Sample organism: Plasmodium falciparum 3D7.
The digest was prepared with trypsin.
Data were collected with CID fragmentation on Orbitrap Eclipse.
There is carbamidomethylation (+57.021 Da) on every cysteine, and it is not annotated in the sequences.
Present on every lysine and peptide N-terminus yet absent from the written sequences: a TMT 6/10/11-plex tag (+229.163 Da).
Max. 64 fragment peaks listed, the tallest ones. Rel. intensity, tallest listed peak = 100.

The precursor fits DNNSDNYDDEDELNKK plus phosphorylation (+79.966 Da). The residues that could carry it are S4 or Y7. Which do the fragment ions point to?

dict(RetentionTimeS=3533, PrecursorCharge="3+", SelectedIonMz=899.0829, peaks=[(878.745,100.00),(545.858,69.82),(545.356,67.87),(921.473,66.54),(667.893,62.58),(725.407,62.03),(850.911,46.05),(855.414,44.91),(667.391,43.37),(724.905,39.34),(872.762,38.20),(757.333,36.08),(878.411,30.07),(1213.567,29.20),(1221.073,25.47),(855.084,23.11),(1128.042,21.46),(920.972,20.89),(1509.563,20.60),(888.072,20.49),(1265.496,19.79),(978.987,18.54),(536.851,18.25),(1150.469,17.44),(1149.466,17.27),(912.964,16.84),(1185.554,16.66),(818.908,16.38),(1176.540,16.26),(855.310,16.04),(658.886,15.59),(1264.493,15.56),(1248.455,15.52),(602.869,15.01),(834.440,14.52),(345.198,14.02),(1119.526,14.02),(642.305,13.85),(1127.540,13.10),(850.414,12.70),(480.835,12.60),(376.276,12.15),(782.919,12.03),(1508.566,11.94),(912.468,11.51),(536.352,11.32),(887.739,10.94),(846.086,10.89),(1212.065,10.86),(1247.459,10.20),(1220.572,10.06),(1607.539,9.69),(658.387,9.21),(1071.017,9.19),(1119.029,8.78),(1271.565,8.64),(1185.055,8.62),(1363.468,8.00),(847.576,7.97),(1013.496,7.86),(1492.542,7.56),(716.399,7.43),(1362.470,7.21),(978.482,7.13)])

Compatible with b5 at 855.310, y11 2+ at 920.972 and y12 2+ at 978.482: S4. Not compatible: Y7. The modification is placed on S4, which gives DNNS[Phospho]DNYDDEDELNKK.

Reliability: very strong
Identified fragments:
345.198  b1
376.276  y1
480.835  y4 2+
536.352  y5-H2O 2+
545.356  y5 2+
545.858  y5 2+ 13C
602.869  y6 2+
642.305  b4-H3PO4
658.387  y7-H2O 2+
667.391  y7 2+
667.893  y7 2+ 13C
724.905  y8 2+
725.407  y8 2+ 13C
757.333  b5-H3PO4
847.576  y3
855.310  b5
920.972  y11 2+
978.482  y12 2+
1149.466  b8-H3PO4
1150.469  b8-H3PO4 13C
1264.493  b9-H3PO4
1265.496  b9-H3PO4 13C
1362.470  b9
1363.468  b9 13C
1508.566  b11-H3PO4
1509.563  b11-H3PO4 13C